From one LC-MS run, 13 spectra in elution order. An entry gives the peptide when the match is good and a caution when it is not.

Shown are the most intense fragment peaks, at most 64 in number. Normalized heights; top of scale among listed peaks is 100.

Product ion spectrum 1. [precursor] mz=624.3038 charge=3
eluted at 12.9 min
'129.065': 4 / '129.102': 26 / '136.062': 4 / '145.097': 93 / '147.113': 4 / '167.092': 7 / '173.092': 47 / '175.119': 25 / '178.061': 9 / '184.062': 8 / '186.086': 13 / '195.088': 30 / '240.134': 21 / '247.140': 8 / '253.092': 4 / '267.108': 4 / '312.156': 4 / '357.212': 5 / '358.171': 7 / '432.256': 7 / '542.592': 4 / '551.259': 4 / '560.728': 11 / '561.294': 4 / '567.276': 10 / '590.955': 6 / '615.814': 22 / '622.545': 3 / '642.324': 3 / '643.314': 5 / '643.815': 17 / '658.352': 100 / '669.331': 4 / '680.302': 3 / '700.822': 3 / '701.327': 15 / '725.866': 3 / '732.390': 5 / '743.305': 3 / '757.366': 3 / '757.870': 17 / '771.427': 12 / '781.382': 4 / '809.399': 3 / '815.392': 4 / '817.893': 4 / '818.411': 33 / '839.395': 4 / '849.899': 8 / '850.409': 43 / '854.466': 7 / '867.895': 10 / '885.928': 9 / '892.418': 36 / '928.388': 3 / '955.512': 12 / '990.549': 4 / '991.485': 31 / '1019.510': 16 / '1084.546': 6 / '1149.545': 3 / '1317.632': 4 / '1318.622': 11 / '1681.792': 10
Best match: TAGQIDHETM[Oxidation]LPEKER (99%)
Error: +0.3 ppm
Share of listed intensity explained: 43%
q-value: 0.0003
Observed mass: 1869.890 Da
Peaks accounted for:
y5	658.352
a2	145.097
b2	173.092
y1	175.119
y8	1019.510
y8-CH4SO	955.512
y6	771.427
y14-NH3	1681.792
y14^2	849.899
y3	432.256
b4	358.171
y7-CH4SO	854.466
y10^2	643.314
y4	561.294
y11^2	700.822
y12^2	757.366
b11-CH4SO	1149.545

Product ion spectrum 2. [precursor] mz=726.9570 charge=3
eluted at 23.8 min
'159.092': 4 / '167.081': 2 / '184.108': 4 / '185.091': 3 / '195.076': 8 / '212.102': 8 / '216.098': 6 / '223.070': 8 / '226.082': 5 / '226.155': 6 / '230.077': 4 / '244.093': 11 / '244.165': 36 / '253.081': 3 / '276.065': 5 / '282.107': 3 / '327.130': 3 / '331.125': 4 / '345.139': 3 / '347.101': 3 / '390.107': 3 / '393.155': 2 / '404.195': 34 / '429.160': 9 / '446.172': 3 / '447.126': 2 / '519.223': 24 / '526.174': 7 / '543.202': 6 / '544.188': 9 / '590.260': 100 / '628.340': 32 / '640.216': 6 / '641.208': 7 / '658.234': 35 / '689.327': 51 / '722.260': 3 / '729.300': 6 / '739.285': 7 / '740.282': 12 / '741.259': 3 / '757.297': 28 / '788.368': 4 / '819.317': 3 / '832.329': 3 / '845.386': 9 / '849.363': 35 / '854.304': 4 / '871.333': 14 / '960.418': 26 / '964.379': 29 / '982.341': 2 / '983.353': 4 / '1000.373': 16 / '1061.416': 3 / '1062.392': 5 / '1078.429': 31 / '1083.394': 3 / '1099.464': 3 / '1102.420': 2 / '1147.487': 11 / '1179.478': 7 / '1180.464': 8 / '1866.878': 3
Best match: NPSEDDVNETNDC[Carbamidomethyl]VADC[Carbamidomethyl]PK (99%)
Error: +0.7 ppm
Share of listed intensity explained: 82%
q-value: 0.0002
Observed mass: 2177.849 Da
Peaks accounted for:
y5	590.260
y6	689.327
y2	244.165
y7	849.363
b6	658.234
y3	404.195
y9	1078.429
y8	964.379
b7	757.297
y4	519.223
b9	1000.373
b8	871.333
b7-NH3	740.282
NE internal	244.093
PSED internal	429.160
PSEDD internal	544.188
b2-NH3	195.076
b2	212.102
y10	1179.478
b6-NH3	641.208
b7-H2O	739.285
b5-NH3	526.174
y2-H2O	226.155
b6-H2O	640.216
TN internal	216.098
b5	543.202
a7	729.300
NE-H2O internal	226.082
DC[Carbamidomethyl] internal	276.065
b8-NH3	854.304
b9-NH3	983.353
TND internal	331.125
ND internal	230.077
a2	184.108
ADC[Carbamidomethyl] internal	347.101
NDC[Carbamidomethyl] internal	390.107
y9-NH3	1061.416
NET-H2O internal	327.130
PS internal	185.091
b3-NH3	282.107
NET internal	345.139
y7-NH3	832.329
DC[Carbamidomethyl]VA internal	446.172
PS-H2O internal	167.081

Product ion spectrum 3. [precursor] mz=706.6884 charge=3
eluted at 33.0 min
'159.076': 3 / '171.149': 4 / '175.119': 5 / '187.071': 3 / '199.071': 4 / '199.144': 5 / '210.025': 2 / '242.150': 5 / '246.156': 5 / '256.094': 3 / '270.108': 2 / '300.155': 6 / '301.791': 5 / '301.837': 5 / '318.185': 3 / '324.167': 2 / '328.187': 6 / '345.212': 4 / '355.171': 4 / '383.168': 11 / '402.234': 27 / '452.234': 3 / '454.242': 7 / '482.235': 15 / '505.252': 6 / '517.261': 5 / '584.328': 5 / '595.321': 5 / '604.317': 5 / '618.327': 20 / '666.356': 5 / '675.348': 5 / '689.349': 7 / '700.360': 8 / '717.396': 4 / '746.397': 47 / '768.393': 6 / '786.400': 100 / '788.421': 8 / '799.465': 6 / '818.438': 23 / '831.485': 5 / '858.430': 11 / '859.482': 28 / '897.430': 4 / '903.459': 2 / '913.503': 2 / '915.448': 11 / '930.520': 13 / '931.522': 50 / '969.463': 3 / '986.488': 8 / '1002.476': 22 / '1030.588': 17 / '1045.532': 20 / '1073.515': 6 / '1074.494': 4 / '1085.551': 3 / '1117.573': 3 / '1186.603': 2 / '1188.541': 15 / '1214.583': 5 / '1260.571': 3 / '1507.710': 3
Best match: AAPHGAIQLADASEPATDGPTK (75%)
Observed mass: 2117.043 Da
Peaks accounted for:
y8	786.400
b8	746.397
b9	859.482
y4	402.234
y10	1002.476
b11	1045.532
b7	618.327
y12	1188.541
b10	930.520
y9	915.448
b21^2	986.488
y7	689.349
b6	505.252
y3-NH3	328.187
y11	1073.515
y8-H2O	768.393
LAD internal	300.155
y5	517.261
a9	831.485
PHGAIQ internal	604.317
IQ internal	242.150
y3	345.212
y9-H2O	897.430
AS internal	159.076
AD internal	187.071
b10-NH3	913.503
b13-NH3	1186.603
DGP internal	270.108

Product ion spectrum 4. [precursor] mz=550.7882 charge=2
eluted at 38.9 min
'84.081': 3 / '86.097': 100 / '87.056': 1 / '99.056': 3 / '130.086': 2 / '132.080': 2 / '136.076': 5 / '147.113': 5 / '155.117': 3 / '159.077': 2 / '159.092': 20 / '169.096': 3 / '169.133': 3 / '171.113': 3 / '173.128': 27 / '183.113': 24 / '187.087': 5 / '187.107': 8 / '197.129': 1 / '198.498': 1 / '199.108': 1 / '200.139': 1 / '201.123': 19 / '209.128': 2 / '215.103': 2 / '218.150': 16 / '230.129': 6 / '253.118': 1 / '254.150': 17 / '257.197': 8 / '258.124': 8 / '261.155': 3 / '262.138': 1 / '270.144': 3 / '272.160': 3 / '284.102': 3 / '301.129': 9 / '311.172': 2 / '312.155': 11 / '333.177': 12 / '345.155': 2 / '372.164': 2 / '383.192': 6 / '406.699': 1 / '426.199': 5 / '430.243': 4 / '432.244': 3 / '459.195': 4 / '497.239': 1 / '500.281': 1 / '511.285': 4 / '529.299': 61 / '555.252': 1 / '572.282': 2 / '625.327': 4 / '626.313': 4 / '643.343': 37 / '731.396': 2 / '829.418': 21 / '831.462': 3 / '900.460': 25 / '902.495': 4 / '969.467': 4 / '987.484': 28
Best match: ISAWNPVDAK (99%)
Error: -4.0 ppm
Share of listed intensity explained: 89%
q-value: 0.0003
Observed mass: 1099.562 Da
Peaks accounted for:
immonium L/I	86.097
y5	529.299
y6	643.343
y9	987.484
a2	173.128
y8	900.460
b2-H2O	183.113
y7	829.418
immonium W	159.092
b2	201.123
b3-H2O	254.150
y2	218.150
y3	333.177
PVD internal	312.155
WN internal	301.129
VD-CO internal	187.107
AW internal	258.124
AW-CO internal	230.129
PVDA internal	383.192
y1	147.113
NPVD internal	426.199
SAWN internal	459.195
y6-NH3	626.313
y5-H2O	511.285
y6-H2O	625.327
y9-H2O	969.467
immonium K-NH3	84.081
y4	432.244
b3	272.160
PV-CO internal	169.133
SAW internal	345.155
AWN internal	372.164
NPV internal	311.172
SA internal	159.077
VD internal	215.103
y1-NH3	130.086
b5	572.282
b5-NH3	555.252
y7-NH3^2	406.699
PV internal	197.129
y2-H2O	200.139
immonium N	87.056

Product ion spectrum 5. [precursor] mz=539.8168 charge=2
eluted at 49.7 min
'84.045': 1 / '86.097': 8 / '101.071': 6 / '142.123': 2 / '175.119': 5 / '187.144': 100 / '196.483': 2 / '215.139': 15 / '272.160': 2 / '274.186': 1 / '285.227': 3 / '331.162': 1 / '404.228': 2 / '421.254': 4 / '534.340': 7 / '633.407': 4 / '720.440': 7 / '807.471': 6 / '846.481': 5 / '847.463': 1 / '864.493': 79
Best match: TIGSSVIFVR (99%)
Error: +0.7 ppm
Share of listed intensity explained: 95%
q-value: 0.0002
Observed mass: 1077.619 Da
Peaks accounted for:
a2	187.144
y8	864.493
b2	215.139
immonium L/I	86.097
y6	720.440
y4	534.340
y7	807.471
y1	175.119
y8-H2O	846.481
y5	633.407
y3	421.254
b3	272.160
y3-NH3	404.228
y8-NH3	847.463
y2	274.186
GSSV internal	331.162

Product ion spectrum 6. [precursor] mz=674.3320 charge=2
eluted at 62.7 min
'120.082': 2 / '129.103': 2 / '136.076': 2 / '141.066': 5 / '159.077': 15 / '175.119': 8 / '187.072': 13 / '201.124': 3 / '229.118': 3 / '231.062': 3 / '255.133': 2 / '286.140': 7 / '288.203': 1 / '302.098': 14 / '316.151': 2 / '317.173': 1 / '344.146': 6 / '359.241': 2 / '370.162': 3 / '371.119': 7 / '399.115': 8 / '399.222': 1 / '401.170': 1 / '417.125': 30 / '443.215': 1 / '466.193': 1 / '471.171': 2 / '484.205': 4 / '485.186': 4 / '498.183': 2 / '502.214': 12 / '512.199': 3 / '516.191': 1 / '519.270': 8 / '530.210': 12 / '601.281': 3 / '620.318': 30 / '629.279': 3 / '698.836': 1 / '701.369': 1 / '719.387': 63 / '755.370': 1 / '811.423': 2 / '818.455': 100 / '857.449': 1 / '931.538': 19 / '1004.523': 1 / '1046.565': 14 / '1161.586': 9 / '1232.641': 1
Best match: N[Deamidated]ADDIVVTC[Carbamidomethyl]ALR (99%)
Error: -0.4 ppm
Share of listed intensity explained: 87%
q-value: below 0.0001
Observed mass: 1346.649 Da
Peaks accounted for:
y7	818.455
y6	719.387
y5	620.318
b4	417.125
y8	931.538
a2	159.077
b3	302.098
y9	1046.565
b2	187.072
a5	502.214
b5	530.210
y10	1161.586
y4	519.270
b4-H2O	399.115
y1	175.119
DDI internal	344.146
VT internal	201.124
a6	601.281
b6	629.279
b5-H2O	512.199
DD internal	231.062
DI internal	229.118
y3	359.241
y2	288.203
DDIV internal	443.215
y11	1232.641
y6-H2O	701.369

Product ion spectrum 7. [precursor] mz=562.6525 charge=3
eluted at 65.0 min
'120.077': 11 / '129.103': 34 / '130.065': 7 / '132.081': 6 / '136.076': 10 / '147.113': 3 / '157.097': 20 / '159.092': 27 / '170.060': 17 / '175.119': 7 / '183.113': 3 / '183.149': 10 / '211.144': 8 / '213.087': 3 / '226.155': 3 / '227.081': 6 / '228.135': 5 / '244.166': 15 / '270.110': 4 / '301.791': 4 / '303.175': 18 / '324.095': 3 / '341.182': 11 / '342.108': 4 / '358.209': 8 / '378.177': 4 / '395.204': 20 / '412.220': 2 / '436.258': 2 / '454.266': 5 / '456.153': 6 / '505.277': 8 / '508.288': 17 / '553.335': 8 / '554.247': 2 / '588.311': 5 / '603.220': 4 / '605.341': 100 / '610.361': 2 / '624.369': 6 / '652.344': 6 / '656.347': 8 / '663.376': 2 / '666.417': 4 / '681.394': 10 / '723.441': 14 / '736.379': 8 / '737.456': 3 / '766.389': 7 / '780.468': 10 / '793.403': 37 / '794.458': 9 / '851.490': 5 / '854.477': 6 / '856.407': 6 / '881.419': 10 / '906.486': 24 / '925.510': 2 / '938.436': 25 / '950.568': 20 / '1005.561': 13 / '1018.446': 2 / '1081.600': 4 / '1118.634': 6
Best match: GVAPDKLVLGMPLYGR (99%)
Error: +1.3 ppm
Share of listed intensity explained: 62%
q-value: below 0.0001
Observed mass: 1684.936 Da
Peaks accounted for:
y5	605.341
y7	793.403
a2	129.103
y8	906.486
b2	157.097
b10	950.568
y3	395.204
y5^2	303.175
y4	508.288
y9	1005.561
PDK internal	341.182
b8	780.468
immonium Y	136.076
PL-CO internal	183.149
b7	681.394
y6	736.379
PDKLV internal	553.335
PL internal	211.144
y1	175.119
y10	1118.634
PDKL internal	454.266
y5-NH3	588.311
b3	228.135
PDKLVL internal	666.417
y3-NH3	378.177
b11	1081.600
PD internal	213.087
APDK internal	412.220

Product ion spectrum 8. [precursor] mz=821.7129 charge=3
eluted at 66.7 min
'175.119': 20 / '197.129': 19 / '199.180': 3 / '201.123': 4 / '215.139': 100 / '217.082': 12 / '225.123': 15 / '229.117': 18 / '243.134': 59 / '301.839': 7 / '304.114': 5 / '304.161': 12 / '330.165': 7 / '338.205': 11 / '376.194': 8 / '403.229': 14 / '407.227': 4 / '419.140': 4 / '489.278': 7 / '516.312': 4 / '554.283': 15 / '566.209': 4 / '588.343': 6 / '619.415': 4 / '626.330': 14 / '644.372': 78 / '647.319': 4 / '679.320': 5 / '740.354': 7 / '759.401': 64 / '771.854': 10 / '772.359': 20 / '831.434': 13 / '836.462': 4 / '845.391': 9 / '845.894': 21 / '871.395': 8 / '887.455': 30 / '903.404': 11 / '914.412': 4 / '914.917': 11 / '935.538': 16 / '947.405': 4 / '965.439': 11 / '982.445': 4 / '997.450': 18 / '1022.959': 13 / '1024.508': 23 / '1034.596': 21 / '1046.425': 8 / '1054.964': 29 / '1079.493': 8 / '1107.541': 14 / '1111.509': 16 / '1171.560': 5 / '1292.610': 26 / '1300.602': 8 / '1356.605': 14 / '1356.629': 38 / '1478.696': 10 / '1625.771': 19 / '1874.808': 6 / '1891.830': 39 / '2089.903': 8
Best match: ELLDTSDFWGQM[Oxidation]HQN[Deamidated]GAIVER (99%)
Error: -0.1 ppm
Share of listed intensity explained: 62%
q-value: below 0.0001
Observed mass: 2462.117 Da
Peaks accounted for:
a2	215.139
y6	644.372
y7	759.401
b2	243.134
y16	1891.830
y12	1356.629
y8	887.455
y9	1024.508
y1	175.119
y14-CH4SO	1625.771
LD internal	229.117
b2-H2O	225.123
b5-H2O	554.283
y3	403.229
y2	304.161
DT internal	217.082
b3-H2O	338.205
b8-H2O	903.404
y13^2	771.854
y14^2	845.391
y18-H2O	2089.903
LDT internal	330.165
y16-NH3	1874.808
DTS internal	304.114
y10	1171.560
y4	516.312
DTSD internal	419.140
LD-CO internal	201.123

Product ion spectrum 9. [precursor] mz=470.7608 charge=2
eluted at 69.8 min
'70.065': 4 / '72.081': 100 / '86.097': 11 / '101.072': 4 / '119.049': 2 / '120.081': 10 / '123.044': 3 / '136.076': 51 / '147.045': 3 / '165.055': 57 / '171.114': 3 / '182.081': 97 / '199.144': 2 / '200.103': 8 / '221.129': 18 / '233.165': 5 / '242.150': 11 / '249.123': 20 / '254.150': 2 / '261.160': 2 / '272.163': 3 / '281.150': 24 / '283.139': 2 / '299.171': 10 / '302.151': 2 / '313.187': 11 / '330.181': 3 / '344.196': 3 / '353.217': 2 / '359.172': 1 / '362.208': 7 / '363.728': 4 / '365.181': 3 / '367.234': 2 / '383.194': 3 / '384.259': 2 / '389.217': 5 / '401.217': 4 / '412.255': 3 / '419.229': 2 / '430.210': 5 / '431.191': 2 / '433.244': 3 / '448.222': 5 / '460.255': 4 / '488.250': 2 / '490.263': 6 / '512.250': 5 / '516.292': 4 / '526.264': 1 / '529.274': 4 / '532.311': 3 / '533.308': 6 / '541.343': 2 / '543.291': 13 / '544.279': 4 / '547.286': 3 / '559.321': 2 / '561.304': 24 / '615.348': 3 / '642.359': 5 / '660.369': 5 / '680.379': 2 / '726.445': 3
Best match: TFIQAVVY (99%)
Error: +0.5 ppm
Share of listed intensity explained: 76%
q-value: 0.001
Observed mass: 939.507 Da
Peaks accounted for:
immonium V	72.081
y1	182.081
immonium Y	136.076
y2	281.150
b5	561.304
b2	249.123
a2	221.129
b5-H2O	543.291
immonium L/I	86.097
IQ internal	242.150
IQA internal	313.187
immonium F	120.081
QAV internal	299.171
QA internal	200.103
b3	362.208
b4	490.263
a5	533.308
FIQ internal	389.217
FI-CO internal	233.165
b6	660.369
b6-H2O	642.359
b5-NH3	544.279
FIQA internal	460.255
immonium Q	101.072
IQAV internal	412.255
b3-H2O	344.196
y4-H2O	433.244
AV internal	171.114
FI internal	261.160
VV internal	199.144

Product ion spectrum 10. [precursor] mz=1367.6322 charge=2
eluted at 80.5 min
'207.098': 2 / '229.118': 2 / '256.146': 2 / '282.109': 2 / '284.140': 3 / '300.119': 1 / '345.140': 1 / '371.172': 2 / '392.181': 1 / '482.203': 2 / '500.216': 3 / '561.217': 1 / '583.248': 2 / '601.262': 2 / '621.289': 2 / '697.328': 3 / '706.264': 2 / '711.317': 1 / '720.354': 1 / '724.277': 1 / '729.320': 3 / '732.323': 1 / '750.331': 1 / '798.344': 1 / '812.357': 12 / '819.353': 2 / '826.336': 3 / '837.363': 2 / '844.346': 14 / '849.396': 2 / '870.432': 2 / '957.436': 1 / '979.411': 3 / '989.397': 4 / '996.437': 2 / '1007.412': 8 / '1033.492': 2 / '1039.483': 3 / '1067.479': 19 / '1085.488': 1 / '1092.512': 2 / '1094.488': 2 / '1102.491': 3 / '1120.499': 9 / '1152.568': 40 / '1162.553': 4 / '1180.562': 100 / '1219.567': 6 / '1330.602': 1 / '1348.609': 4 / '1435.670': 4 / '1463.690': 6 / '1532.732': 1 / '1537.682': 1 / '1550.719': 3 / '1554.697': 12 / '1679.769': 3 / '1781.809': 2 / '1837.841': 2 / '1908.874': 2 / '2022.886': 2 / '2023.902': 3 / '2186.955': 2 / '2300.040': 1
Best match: FYTERDPSAIPWSETGADYIVEST (99%)
Error: +1.9 ppm
Share of listed intensity explained: 72%
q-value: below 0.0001
Observed mass: 2733.250 Da
Peaks accounted for:
b10	1180.562
a10	1152.568
b9	1067.479
b6	812.357
y14	1554.697
b12	1463.690
b10-H2O	1162.553
PW internal	284.140
b14	1679.769
PWSE internal	500.216
b8-NH3	979.411
b13	1550.719
b18	2023.902
a9	1039.483
b5	697.328
b17	1908.874
b8	996.437
b19	2186.955
VE internal	229.118
PWSET internal	601.262
PWS internal	371.172
y2	207.098
PW-CO internal	256.146
b16	1837.841
DPS-H2O internal	282.109
DYI internal	392.181
DPS internal	300.119
TGAD internal	345.140
b20	2300.040
b13-H2O	1532.732

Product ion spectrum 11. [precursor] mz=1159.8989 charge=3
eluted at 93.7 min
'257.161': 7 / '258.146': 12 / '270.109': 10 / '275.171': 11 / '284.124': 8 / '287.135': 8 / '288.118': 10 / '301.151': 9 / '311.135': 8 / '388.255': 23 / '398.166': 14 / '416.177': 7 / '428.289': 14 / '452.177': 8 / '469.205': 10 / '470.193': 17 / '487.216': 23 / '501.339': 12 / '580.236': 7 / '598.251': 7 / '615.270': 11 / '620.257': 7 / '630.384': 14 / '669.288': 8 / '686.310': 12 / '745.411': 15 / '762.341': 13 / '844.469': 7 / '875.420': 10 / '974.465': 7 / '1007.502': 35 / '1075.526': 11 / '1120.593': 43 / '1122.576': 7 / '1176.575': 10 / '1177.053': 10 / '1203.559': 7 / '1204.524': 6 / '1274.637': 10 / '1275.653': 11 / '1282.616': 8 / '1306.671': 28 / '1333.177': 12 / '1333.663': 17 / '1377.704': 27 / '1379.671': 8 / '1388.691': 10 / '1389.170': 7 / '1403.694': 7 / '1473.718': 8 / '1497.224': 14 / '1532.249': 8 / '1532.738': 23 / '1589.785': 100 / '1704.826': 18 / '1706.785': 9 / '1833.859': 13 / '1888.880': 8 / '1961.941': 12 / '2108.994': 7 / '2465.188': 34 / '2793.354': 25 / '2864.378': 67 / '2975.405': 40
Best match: GETQAQAQTVLNQFKEDPDAWLM[Dioxidation]VDEILQK (90%)
Error: -0.6 ppm
Share of listed intensity explained: 54%
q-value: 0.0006
Observed mass: 3476.675 Da
Peaks accounted for:
y13	1589.785
y9	1120.593
y8	1007.502
y10	1306.671
y11	1377.704
y3	388.255
b5	487.216
y14	1704.826
b5-NH3	470.193
y6	745.411
y5	630.384
b4-H2O	398.166
y15	1833.859
y4	501.339
b7	686.310
y2-NH3	258.146
y16	1961.941
y2	275.171
b6	615.270
b3	288.118
b3-H2O	270.109
b5-H2O	469.205
TQA internal	301.151
b17	1888.880
b7-NH3	669.288
PDA internal	284.124
y2-H2O	257.161
y17	2108.994
y7	844.469
b6-NH3	598.251
b4	416.177

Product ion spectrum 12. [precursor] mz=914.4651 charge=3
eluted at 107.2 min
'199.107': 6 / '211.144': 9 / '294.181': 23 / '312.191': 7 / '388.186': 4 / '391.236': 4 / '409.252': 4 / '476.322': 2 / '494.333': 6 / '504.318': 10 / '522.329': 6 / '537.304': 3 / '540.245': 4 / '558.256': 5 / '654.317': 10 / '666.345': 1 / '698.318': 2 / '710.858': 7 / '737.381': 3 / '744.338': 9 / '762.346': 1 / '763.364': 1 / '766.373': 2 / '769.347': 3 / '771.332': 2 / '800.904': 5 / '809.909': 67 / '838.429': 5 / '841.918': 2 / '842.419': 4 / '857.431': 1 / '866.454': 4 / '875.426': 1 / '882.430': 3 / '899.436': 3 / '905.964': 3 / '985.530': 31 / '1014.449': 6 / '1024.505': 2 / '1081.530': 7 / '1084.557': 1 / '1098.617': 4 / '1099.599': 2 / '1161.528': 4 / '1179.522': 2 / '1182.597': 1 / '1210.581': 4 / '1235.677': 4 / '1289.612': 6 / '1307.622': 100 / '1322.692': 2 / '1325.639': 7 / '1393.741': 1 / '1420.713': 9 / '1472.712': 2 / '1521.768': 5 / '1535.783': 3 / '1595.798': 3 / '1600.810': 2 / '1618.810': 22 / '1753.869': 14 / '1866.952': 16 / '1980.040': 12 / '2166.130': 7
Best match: [Glu->pyro-Glu]-ELYSTWLLASSDASHLPSEILSSPR (65%)
Observed mass: 2740.373 Da
Peaks accounted for:
y9	985.530
y18	1866.952
y17	1753.869
y19	1980.040
b6-H2O	744.338
y20	2166.130
b5-H2O	558.256
y10	1098.617
b3	388.186
y11	1235.677
y15	1595.798
y12	1322.692
y16^2	841.918
b6	762.346
y13	1393.741
b7	875.426

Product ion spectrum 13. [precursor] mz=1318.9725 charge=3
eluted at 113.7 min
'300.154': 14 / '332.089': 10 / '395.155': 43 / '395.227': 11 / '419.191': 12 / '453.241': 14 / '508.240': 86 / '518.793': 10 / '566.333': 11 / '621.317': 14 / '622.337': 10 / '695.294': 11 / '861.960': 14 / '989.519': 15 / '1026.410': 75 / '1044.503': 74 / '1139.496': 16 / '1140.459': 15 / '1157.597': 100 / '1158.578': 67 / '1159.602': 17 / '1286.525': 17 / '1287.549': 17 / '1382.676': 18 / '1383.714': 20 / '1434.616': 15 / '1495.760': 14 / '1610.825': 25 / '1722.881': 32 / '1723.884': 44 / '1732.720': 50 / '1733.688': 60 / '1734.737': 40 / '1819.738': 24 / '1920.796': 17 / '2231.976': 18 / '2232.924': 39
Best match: EPGELIQTGHIPGAIN[Ammonia-loss]IPITTSPDSFFISEDEFEDR (35%)
Observed mass: 3953.896 Da
Peaks accounted for:
b11-H2O	1157.597
b5-H2O	508.240
y8	1026.410
b10-H2O	1044.503
b11-NH3	1158.578
y14	1732.720
b17	1723.884
b4-H2O	395.155
b16	1610.825
y15	1819.738
b14-NH3	1383.714
b14-H2O	1382.676
y19	2231.976
y10	1286.525
y16	1920.796
y9	1139.496
b6-H2O	621.317
b15-H2O	1495.760
GEL internal	300.154
y3	419.191
y5	695.294
AIN[Ammonia-loss]I internal	395.227

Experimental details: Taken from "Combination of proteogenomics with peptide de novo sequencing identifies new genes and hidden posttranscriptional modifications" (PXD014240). Organism: Sordaria macrospora. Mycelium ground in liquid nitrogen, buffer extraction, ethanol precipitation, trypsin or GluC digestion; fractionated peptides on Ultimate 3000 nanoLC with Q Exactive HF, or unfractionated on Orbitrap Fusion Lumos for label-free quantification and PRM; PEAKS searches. The sample: strain: R19027 (wild type); genotype: wild type; genome: PRJNA391581; material: mycelium; time: 7 days; medium: BMM liquid medium; method: trypsin digestion, pH 8. Digested with trypsin.